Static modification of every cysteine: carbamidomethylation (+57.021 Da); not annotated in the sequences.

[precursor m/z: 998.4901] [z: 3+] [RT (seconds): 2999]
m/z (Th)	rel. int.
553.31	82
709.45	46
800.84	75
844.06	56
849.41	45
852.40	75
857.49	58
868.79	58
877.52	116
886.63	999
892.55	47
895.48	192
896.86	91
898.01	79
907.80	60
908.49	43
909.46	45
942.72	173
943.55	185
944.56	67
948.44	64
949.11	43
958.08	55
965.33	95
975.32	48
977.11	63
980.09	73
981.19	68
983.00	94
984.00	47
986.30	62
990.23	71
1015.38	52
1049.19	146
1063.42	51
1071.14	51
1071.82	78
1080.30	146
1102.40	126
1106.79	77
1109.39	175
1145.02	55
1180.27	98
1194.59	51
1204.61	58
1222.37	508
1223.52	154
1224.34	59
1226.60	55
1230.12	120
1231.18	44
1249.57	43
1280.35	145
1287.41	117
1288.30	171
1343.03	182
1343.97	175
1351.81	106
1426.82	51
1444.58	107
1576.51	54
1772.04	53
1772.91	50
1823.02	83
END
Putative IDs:
  YKQDSCDIVIPSGLHTVDIFVENMGR - 0.99
Mods: only the fixed ones
Formula: C130H205N35O42S2
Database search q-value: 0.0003
Observed mass: 2992.448 Da
Order not fixed by the main ion series: Y1-K2, S5-D7, I8-V9, P11-L14, V21-R26
Peak annotations: y7 852.40, b15²⁺ 857.49, y16-H2O²⁺ or b23³⁺ 877.52, y16²⁺ 886.63, y24-H2O³⁺ 895.48, b16²⁺ 907.80, y17²⁺ 942.72, y8 965.33, y19²⁺ 1049.19, y9 1080.30, b9 1109.39, b20²⁺ 1145.02, b10 1222.37, b10 M+1 1223.52, y22²⁺ 1230.12, y11 1280.35, y23²⁺ 1287.41, y24-NH3²⁺ or y24-H2O²⁺ 1343.03, y24²⁺ 1351.81, b14 1576.51

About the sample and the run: The sample was prepared from Akkermansia muciniphila ATCC BAA-835. Sample conditions: strain: Muc T (ATCC BAA-835); material: cells; genotype: wild type; medium: basal medium with 0.5% purified mucin; time: 15 h. The proteins were cleaved with trypsin. The mass spectrometer used was LTQ Orbitrap, with CID as the fragmentation method. Expect fragment mass errors of up to 0.5 m/z.